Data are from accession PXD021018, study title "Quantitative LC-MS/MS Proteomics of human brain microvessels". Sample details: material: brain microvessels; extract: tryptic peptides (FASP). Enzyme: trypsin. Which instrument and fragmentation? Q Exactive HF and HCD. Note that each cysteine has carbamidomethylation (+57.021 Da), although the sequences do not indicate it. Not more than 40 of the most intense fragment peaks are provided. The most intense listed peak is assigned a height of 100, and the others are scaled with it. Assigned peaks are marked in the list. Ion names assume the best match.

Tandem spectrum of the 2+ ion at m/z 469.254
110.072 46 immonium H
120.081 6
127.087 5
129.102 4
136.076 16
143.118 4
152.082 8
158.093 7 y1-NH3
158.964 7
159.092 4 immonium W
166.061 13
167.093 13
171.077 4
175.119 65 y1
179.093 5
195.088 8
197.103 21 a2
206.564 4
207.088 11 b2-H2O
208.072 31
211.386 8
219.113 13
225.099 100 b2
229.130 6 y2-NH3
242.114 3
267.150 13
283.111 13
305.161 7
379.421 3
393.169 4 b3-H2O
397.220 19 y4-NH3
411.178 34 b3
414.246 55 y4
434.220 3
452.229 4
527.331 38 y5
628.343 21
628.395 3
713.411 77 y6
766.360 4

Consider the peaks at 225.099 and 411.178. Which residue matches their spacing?
Between the peaks lies a gap of 186.079, matching tryptophan (W), for which the residue mass is 186.079.

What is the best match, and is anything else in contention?
SHWLPAAR [very high]

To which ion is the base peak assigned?
The ion b2 gives the peak at m/z 225.099; it corresponds to the first 2 residues (SH), charge 1+.

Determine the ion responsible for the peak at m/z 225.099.
m/z 225.099 is b2: the first 2 residues (SH), charge 1+.